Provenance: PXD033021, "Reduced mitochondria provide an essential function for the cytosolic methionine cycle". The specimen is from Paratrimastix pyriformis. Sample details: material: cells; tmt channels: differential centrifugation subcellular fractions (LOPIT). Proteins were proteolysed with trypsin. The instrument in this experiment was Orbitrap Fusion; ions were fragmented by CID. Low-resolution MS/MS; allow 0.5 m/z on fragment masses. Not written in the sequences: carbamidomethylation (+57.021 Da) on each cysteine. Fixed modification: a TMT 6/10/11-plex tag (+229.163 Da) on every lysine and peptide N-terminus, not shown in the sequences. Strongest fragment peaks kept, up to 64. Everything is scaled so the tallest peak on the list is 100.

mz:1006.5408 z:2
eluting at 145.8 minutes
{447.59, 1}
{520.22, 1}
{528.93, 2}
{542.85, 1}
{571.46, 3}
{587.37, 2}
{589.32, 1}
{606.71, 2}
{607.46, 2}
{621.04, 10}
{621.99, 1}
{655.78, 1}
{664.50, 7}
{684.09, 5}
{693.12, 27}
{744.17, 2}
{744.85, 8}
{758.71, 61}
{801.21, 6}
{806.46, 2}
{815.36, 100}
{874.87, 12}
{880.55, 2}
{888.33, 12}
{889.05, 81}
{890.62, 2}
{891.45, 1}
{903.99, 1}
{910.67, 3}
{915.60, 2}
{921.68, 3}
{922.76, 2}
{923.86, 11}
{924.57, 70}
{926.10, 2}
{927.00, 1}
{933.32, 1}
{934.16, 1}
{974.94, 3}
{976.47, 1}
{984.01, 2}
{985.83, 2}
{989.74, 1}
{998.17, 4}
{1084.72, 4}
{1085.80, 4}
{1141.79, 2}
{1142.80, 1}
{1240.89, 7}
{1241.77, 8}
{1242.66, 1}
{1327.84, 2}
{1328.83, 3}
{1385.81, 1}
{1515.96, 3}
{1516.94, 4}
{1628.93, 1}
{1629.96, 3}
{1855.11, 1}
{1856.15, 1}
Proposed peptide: KGNYYGVSGMLFAF
Match confidence: 99%
Alternative assignments: -
Modifications: only the fixed ones | Share of listed intensity explained: 49% | Backbone bonds with an ion: 11 of 13 | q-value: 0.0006 | Measured neutral mass: 2011.067 Da | Specificity: one end was not made by the enzyme | Residues whose order the peaks leave open: K1-N3
Annotation:
{447.59, 1} "unknown"
{520.22, 1} "unknown"
{528.93, 2} "unknown"
{542.85, 1} "unknown"
{571.46, 3} "unknown"
{587.37, 2} "unknown"
{589.32, 1} "unknown"
{606.71, 2} "unknown"
{607.46, 2} "unknown"
{621.04, 10} "b7 2+"
{621.99, 1} "unknown"
{655.78, 1} "unknown"
{664.50, 7} "b8 2+"
{684.09, 5} "unknown"
{693.12, 27} "b9 2+"
{744.17, 2} "unknown"
{744.85, 8} "unknown"
{758.71, 61} "b3"
{801.21, 6} "unknown"
{806.46, 2} "unknown"
{815.36, 100} "b11 2+"
{874.87, 12} "unknown"
{880.55, 2} "unknown"
{888.33, 12} "b12 2+"
{889.05, 81} "unknown"
{890.62, 2} "unknown"
{891.45, 1} "unknown"
{903.99, 1} "unknown"
{910.67, 3} "y9-H2O"
{915.60, 2} "unknown"
{921.68, 3} "b4"
{922.76, 2} "b4 iso1"
{923.86, 11} "b13 2+"
{924.57, 70} "unknown"
{926.10, 2} "unknown"
{927.00, 1} "unknown"
{933.32, 1} "unknown"
{934.16, 1} "unknown"
{974.94, 3} "unknown"
{976.47, 1} "unknown"
{984.01, 2} "unknown"
{985.83, 2} "unknown"
{989.74, 1} "unknown"
{998.17, 4} "unknown"
{1084.72, 4} "b5"
{1085.80, 4} "unknown"
{1141.79, 2} "b6"
{1142.80, 1} "b6 iso1"
{1240.89, 7} "b7"
{1241.77, 8} "unknown"
{1242.66, 1} "unknown"
{1327.84, 2} "b8"
{1328.83, 3} "unknown"
{1385.81, 1} "unknown"
{1515.96, 3} "b10"
{1516.94, 4} "unknown"
{1628.93, 1} "unknown"
{1629.96, 3} "unknown"
{1855.11, 1} "unknown"
{1856.15, 1} "unknown"